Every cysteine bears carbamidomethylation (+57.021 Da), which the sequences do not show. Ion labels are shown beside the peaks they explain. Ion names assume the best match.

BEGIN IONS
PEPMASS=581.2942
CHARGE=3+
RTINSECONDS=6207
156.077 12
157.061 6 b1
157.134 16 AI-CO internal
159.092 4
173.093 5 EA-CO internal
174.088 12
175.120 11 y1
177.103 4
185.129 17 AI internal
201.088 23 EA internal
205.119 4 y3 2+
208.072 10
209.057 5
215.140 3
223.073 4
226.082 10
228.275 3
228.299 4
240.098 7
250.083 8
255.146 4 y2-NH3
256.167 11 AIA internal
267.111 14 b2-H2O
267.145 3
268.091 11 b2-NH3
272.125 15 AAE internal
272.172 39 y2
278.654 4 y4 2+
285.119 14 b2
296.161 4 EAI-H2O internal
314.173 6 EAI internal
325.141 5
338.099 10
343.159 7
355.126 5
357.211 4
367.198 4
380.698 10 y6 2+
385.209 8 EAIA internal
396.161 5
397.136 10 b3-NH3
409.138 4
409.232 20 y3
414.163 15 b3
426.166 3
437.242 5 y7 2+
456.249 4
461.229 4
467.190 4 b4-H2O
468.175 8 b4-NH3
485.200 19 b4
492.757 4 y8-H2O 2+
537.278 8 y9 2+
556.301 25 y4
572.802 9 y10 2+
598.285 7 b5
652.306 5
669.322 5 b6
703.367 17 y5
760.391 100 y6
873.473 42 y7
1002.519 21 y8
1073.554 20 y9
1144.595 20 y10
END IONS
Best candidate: (+42.01)-NQEAIAAEIGFFHPR
Probability correct: 90%
Modifications: acetylation on the N-terminus; Precursor mass error: +1.4 ppm; Intensity explained: 80%; Bond coverage: 14 of 14; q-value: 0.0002; Observed mass: 1740.861 Da; Stretches of unproven order: none

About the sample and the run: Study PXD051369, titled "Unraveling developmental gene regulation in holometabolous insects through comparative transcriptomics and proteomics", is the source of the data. The analysed material came from Bombyx mori. Recorded for this sample: material: whole animal; time: pupa, day 3 post-pupation; stage: pupa. Protease for the digest: trypsin. The fragmentation method was HCD, and the measurements were made on Orbitrap Exploris 480.